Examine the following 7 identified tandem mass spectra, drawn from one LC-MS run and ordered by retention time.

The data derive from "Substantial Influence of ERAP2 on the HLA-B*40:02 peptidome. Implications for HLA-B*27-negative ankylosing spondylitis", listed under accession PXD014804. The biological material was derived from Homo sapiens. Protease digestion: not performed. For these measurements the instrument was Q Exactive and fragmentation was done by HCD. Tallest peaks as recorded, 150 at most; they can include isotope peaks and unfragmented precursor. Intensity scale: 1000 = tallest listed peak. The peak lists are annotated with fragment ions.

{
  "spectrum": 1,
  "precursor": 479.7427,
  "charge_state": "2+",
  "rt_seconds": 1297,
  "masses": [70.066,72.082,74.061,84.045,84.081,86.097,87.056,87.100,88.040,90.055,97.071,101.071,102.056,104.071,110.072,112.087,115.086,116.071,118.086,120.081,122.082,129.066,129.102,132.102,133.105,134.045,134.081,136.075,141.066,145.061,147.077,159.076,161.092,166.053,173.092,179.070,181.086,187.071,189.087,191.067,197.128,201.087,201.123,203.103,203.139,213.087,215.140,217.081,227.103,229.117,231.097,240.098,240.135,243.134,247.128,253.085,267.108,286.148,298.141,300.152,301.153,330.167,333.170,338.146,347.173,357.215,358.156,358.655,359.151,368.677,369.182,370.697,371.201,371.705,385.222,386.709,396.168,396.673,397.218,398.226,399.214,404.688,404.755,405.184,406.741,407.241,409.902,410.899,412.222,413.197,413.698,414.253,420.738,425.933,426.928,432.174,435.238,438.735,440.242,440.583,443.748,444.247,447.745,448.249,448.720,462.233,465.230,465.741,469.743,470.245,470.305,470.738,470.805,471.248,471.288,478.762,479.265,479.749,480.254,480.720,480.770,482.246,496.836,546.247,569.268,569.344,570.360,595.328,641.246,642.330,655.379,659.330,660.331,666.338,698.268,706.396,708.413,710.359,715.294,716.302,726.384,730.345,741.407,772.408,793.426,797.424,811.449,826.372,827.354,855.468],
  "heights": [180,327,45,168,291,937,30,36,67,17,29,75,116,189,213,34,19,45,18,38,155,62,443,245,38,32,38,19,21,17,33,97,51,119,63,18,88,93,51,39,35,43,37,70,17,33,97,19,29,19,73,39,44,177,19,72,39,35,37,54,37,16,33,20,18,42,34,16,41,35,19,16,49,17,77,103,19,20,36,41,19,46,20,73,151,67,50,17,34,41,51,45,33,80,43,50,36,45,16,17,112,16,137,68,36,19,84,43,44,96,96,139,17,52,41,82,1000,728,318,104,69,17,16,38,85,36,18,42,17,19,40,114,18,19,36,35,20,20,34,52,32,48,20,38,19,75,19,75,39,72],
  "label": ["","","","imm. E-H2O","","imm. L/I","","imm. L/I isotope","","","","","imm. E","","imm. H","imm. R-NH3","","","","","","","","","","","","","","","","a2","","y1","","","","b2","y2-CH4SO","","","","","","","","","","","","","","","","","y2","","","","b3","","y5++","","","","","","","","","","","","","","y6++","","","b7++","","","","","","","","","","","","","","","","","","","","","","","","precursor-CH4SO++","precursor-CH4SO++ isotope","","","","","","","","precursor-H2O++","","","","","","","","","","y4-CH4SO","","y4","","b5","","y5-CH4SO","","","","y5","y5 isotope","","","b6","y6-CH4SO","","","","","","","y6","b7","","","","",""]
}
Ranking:
1. GEILRHSM[Oxidation]: 0.99
Mass error: +0.7 ppm
Source protein: DNA dC->dU-editing enzyme APOBEC-3G (APOBEC3G, Q9HC16)
Order not shown by the fragments: G1-E2

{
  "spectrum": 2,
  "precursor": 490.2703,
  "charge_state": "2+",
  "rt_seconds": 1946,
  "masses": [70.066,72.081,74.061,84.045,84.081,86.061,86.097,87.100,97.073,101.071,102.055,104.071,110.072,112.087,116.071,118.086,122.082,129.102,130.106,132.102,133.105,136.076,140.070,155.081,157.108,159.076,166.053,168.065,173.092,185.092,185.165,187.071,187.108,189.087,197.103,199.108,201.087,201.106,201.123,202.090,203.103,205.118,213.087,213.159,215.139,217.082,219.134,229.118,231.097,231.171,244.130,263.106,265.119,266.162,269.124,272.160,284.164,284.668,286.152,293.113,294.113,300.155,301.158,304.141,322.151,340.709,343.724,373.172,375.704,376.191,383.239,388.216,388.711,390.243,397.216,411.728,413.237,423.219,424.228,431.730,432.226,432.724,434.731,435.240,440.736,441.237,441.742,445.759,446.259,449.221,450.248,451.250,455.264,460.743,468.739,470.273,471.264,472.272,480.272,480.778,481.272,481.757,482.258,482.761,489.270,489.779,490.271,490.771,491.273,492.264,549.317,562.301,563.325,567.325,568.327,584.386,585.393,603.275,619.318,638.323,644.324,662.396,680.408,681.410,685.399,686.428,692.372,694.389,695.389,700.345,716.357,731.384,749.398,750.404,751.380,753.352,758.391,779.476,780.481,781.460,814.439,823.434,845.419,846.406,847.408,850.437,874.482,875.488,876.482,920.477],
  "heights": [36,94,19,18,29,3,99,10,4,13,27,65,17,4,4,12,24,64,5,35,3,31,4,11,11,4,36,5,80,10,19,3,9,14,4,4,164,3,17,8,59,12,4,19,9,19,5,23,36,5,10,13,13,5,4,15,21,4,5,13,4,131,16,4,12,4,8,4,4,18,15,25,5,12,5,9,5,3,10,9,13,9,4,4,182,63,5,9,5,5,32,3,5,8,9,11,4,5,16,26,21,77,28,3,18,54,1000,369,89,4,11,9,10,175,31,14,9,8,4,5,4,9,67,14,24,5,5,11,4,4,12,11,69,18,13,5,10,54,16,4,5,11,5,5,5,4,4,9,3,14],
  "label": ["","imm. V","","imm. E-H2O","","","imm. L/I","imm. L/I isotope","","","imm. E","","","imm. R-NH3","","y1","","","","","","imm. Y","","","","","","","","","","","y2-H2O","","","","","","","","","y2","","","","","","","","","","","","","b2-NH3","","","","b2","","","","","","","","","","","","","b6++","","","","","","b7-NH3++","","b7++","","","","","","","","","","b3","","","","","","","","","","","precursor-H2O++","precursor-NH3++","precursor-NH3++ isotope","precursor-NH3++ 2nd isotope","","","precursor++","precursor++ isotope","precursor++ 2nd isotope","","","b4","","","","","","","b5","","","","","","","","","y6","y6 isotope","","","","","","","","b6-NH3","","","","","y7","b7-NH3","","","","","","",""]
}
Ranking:
1. REYIGRSV: 0.99
Mass error: +1.4 ppm
Order not shown by the fragments: none
Probably mixed in: AEVLPSHKV, 2+, precursor 490.28. Ions: b2 201.087, b3 300.155, y3 383.239, b4 413.237, y4 470.273, y5 567.325, y6 680.408, y7 779.476

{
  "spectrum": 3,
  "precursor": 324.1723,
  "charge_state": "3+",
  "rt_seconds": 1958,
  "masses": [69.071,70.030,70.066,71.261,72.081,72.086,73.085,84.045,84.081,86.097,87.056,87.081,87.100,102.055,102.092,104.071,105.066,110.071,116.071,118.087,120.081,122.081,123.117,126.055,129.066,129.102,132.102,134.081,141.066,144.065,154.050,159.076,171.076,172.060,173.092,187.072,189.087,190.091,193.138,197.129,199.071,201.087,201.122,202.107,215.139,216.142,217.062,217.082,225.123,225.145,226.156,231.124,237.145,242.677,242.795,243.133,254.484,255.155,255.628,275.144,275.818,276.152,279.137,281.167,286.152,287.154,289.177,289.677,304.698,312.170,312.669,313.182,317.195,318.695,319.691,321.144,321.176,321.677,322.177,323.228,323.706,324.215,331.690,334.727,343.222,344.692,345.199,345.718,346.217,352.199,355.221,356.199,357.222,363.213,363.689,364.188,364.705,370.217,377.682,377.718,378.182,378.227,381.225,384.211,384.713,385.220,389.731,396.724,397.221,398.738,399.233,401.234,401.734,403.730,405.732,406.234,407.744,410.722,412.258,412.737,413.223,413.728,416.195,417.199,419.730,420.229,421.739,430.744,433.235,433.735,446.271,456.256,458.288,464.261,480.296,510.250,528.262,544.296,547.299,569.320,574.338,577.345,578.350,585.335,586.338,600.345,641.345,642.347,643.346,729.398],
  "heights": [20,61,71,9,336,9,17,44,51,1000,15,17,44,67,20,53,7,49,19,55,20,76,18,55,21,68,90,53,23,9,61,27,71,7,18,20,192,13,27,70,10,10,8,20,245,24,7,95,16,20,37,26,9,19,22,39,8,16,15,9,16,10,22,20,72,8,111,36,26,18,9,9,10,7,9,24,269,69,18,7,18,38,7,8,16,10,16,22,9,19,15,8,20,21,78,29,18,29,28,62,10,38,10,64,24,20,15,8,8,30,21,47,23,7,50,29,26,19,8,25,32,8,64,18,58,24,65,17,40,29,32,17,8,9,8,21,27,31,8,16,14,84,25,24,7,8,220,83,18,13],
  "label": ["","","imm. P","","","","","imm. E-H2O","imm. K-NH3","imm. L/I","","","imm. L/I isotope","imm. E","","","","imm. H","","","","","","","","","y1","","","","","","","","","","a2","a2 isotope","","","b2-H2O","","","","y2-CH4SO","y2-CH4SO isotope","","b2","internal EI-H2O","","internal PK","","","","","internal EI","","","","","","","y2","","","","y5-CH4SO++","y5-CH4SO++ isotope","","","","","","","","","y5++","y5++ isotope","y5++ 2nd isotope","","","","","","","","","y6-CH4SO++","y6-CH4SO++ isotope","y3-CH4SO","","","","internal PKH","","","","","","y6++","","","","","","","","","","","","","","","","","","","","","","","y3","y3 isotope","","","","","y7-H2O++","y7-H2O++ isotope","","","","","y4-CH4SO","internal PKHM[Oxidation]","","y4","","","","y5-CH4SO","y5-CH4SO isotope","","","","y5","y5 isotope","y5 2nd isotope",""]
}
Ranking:
1. SEIPKHM[Oxidation]L: 0.99
Mass error: -0.3 ppm
Source protein: Translin-associated protein X (TSNAX, Q99598)
Order not shown by the fragments: S1-E2

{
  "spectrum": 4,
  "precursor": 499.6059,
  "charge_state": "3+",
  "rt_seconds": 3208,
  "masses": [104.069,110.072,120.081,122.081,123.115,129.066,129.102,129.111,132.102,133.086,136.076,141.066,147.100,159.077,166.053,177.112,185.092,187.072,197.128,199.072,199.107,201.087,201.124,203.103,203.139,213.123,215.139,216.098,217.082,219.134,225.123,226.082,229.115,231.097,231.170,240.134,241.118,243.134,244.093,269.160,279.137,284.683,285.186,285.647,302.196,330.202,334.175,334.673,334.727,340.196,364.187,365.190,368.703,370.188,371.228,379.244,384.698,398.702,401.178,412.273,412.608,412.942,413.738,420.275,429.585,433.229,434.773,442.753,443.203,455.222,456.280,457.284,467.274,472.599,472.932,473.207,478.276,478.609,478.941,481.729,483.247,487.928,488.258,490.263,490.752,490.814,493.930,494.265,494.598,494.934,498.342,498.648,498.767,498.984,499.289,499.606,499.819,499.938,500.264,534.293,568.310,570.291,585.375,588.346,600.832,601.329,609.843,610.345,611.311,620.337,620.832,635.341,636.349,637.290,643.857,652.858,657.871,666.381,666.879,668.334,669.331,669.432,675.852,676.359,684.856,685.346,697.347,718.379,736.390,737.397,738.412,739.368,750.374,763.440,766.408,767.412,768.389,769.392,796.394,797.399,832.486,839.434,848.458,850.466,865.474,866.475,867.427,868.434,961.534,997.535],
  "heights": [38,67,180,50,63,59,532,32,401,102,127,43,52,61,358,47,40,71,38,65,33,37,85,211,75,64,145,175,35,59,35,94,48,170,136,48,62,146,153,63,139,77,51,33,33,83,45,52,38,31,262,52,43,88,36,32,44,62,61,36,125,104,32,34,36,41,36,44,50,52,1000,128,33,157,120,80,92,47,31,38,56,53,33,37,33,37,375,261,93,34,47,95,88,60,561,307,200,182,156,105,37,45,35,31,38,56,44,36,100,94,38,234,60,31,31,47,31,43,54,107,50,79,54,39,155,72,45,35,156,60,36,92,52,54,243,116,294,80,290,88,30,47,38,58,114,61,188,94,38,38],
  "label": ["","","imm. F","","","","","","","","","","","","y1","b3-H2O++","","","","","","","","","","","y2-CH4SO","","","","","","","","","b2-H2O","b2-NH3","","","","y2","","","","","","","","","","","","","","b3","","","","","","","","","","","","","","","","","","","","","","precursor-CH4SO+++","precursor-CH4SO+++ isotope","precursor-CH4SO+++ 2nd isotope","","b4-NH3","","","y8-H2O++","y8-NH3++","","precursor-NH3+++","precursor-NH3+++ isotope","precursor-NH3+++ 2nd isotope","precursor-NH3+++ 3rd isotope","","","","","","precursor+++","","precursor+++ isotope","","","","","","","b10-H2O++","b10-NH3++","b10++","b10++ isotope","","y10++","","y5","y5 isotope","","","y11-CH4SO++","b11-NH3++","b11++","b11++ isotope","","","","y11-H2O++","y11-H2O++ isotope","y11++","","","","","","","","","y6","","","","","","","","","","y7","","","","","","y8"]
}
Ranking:
1. KELEFSKDKILM[Oxidation]: 0.99
Mass error: +0.2 ppm
Source protein: ATP-dependent zinc metalloprotease YME1L1 (YME1L1, Q96TA2)
Order not shown by the fragments: D8-I10
Probably mixed in: REDPIGAGAL, 2+, precursor 499.77. Ions: y1 132.102, y2 203.139, b3 401.178, b5 611.311, b6 668.334, b7 739.368, b8 796.394, b9 867.427

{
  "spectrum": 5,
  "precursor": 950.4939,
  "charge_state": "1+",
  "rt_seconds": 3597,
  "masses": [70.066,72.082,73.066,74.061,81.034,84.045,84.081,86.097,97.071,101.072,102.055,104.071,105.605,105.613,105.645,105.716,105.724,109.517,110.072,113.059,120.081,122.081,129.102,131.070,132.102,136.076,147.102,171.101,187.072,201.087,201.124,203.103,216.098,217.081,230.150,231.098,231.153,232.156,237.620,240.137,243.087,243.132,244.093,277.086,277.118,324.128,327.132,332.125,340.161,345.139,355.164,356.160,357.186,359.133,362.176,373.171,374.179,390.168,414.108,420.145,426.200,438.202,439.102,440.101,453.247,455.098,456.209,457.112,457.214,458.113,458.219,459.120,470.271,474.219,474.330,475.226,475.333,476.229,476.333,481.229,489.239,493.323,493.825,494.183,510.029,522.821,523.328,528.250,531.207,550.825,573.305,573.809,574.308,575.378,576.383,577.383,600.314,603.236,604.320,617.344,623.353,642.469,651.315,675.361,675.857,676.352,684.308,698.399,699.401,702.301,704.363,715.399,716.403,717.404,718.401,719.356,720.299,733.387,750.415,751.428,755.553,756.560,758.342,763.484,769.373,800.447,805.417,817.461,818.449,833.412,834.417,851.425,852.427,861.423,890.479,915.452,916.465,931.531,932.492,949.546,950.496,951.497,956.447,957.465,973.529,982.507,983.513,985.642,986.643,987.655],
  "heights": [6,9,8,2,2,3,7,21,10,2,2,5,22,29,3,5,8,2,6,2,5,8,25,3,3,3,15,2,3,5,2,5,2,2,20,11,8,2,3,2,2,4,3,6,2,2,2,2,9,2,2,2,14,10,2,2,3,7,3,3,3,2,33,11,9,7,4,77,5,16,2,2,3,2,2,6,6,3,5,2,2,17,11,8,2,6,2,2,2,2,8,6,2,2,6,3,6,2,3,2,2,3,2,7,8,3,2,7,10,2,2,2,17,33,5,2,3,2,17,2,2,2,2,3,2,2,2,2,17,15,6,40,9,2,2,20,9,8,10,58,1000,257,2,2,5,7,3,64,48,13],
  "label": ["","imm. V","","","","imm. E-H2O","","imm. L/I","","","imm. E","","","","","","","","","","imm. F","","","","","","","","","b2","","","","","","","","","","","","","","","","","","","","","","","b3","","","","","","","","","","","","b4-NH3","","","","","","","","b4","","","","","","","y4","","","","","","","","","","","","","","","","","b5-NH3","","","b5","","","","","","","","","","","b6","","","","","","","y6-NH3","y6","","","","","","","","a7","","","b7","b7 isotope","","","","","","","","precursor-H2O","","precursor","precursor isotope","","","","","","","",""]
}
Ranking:
1. AERIFSEV: 0.90
Mass error: -0.3 ppm
Source protein: Cell division cycle protein 27 homolog (CDC27, P30260)
Order not shown by the fragments: A1-E2

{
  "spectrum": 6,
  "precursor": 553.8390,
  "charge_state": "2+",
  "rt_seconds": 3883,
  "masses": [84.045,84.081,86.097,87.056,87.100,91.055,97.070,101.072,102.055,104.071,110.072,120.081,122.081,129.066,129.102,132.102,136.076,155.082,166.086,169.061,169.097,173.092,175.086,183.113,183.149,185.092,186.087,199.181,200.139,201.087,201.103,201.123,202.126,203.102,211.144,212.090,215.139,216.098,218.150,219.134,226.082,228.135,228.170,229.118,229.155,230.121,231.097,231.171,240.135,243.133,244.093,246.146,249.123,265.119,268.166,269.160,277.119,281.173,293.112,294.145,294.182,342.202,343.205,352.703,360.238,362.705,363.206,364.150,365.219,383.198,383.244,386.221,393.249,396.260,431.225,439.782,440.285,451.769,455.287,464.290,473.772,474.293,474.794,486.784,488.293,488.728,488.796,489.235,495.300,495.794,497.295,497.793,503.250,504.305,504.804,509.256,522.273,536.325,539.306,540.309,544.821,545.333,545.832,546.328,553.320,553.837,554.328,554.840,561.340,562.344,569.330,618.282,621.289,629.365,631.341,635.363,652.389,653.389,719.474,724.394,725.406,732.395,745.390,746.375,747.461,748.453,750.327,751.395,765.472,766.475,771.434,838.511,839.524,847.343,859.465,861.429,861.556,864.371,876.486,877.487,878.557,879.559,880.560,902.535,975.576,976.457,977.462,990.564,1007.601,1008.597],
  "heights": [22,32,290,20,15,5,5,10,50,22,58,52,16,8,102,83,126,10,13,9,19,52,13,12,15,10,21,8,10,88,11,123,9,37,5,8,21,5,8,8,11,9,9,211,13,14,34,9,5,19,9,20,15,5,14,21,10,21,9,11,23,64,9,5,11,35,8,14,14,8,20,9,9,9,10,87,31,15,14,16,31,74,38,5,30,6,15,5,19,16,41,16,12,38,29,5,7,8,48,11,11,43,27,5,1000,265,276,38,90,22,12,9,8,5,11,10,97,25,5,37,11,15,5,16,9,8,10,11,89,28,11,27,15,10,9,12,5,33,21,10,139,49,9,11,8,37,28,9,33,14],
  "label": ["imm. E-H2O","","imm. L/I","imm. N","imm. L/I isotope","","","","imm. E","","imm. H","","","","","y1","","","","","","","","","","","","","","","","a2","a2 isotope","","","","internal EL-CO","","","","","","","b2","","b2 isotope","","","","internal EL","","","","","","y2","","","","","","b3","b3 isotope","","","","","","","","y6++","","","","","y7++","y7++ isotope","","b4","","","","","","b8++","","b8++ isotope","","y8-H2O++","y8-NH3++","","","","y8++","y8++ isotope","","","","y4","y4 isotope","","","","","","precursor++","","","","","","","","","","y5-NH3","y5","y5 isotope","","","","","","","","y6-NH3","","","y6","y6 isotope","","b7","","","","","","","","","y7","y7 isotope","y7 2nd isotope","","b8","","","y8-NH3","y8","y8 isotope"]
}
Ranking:
1. VELLIRNHL: 0.99
Mass error: +2.4 ppm
Source protein: CCR4-NOT transcription complex subunit 1 (CNOT1, A5YKK6)
Order not shown by the fragments: R6-N7

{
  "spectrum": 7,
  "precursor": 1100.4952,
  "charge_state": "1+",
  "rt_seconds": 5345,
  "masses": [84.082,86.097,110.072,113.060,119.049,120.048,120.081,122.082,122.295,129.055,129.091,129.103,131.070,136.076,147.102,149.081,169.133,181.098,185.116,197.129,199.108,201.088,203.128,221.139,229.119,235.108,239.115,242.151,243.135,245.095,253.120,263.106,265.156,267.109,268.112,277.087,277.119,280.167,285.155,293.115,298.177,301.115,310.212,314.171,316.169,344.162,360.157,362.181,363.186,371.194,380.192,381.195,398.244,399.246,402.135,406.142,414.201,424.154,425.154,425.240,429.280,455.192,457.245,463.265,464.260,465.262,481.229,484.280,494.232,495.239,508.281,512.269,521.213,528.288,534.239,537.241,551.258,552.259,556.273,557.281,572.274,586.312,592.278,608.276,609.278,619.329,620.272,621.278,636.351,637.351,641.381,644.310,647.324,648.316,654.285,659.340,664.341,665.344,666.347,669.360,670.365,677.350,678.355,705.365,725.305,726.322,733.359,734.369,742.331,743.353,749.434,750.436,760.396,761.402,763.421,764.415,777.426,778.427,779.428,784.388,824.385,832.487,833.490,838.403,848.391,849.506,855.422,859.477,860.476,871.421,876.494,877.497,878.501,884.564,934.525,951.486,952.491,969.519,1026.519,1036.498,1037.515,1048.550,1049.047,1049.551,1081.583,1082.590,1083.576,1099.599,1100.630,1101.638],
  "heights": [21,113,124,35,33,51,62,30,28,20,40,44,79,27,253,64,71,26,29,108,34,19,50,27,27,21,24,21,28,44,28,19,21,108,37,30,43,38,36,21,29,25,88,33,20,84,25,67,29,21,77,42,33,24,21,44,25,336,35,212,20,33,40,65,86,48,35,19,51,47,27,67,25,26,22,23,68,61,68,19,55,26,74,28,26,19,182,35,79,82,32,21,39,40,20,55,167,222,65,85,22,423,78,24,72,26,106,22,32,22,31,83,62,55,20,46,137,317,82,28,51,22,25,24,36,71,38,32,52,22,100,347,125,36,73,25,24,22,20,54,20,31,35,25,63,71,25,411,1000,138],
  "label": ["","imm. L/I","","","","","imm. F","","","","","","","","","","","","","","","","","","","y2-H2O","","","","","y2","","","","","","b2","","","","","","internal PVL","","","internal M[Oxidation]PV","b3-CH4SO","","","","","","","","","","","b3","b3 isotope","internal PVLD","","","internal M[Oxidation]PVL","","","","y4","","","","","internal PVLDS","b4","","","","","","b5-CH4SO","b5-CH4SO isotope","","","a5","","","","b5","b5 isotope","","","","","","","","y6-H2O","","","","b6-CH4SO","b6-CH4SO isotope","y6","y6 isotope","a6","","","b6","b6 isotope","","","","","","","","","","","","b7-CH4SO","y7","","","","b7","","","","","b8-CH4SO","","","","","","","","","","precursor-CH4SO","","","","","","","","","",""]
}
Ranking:
1. FEM[Oxidation]PVLDSF: 0.99
Mass error: -1.5 ppm
Source protein: Ras association domain-containing protein 4 (RASSF4, Q9H2L5)
Order not shown by the fragments: F1-E2, S8-F9